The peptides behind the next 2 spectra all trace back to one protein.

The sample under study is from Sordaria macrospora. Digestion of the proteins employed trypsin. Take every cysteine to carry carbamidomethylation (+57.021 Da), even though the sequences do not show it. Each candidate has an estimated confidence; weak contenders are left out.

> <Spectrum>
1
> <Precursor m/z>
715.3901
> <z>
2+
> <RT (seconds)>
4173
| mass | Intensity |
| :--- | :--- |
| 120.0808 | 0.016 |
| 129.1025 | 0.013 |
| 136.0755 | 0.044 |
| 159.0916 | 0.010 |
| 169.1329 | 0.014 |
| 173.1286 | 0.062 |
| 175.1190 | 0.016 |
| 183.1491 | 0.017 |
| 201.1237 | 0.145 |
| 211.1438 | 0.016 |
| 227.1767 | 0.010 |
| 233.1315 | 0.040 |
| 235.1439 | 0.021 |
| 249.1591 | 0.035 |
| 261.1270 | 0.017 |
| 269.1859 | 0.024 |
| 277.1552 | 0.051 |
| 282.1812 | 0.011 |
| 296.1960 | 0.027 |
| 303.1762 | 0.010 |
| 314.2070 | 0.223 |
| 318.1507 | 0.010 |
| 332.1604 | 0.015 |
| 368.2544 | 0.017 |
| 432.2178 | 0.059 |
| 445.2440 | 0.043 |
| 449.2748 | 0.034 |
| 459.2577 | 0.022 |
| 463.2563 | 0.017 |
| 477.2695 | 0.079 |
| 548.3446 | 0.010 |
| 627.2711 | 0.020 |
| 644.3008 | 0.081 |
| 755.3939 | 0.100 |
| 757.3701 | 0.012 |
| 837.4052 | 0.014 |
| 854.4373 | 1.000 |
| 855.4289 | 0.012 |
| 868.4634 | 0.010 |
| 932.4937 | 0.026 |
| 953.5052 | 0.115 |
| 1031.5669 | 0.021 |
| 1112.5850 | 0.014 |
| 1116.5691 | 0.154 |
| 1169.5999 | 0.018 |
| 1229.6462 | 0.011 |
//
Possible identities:
1) SLIYVPLPDEAGR: 0.99
Annotation: 136.08 is imm Y, 173.13 is a2, 175.12 is y1, 183.15 is int PL-CO, 201.12 is b2, 211.14 is int PL, 227.18 is int LI, 249.16 is int IY-CO, 277.16 is int IY, 296.20 is b3-H2O, 303.18 is y3, 314.21 is b3, 432.22 is y4, 449.27 is a4, 459.26 is b4-H2O, 477.27 is b4, 627.27 is y6-NH3, 644.30 is y6, 837.41 is y8-NH3, 854.44 is y8, 953.51 is y9, 1116.57 is y10, 1229.65 is y11

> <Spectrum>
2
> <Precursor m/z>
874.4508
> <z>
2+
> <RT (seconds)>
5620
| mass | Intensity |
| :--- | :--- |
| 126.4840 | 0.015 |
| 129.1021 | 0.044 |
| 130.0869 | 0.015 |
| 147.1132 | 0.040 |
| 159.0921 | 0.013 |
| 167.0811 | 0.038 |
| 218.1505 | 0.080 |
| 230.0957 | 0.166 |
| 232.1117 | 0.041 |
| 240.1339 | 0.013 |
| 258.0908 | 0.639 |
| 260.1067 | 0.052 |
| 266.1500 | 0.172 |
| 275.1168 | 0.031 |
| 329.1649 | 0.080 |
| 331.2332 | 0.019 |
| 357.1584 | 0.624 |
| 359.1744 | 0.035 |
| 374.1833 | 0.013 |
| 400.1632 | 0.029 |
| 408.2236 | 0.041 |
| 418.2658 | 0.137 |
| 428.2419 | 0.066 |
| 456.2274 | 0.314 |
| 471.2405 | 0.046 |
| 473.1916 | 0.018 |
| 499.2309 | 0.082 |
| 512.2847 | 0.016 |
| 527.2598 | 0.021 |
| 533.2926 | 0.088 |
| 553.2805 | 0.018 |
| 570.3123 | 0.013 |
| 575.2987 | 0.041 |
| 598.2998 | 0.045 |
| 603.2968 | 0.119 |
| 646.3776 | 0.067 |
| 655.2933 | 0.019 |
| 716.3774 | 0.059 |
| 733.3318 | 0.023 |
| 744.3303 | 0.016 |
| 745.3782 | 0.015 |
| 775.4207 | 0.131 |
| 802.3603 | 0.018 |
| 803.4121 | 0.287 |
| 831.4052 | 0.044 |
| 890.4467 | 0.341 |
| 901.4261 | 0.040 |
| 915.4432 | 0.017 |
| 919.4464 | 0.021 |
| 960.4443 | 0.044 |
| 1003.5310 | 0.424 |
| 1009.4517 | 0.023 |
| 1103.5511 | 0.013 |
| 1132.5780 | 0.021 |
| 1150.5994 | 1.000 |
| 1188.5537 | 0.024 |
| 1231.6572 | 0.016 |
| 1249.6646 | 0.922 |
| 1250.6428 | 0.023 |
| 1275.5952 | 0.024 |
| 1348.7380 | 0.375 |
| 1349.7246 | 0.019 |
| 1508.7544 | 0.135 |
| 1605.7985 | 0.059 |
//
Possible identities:
1) AAPCVVFLDELDSIAK: 0.99
Annotation: 129.10 is y1-H2O, 130.09 is y1-NH3, 147.11 is y1, 218.15 is y2, 230.10 is int PC-CO, 232.11 is int CV-CO, 240.13 is b3, 258.09 is int PC, 260.11 is int CV, 331.23 is y3, 357.16 is int PCV, 359.17 is int CVV, 400.16 is b4, 418.27 is y4, 456.23 is int PCVV, 471.24 is a5, 499.23 is b5, 533.29 is y5, 598.30 is b6, 603.30 is int PCVVF, 646.38 is y6, 716.38 is int PCVVFL, 745.38 is b7, 775.42 is y7, 803.41 is y14(2+), 890.45 is y8, 1003.53 is y9, 1132.58 is y10-H2O, 1150.60 is y10, 1231.66 is y11-H2O, 1249.66 is y11, 1348.74 is y12, 1508.75 is y13

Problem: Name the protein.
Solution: CDC48 protein (SMACR_00109, A0A8S8ZNS3).

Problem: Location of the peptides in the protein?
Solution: AAPCVVFLDELDSIAK (590-605), SLIYVPLPDEAGR (662-674).

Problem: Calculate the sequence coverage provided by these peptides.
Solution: Coverage = 29/824 residues = 4%.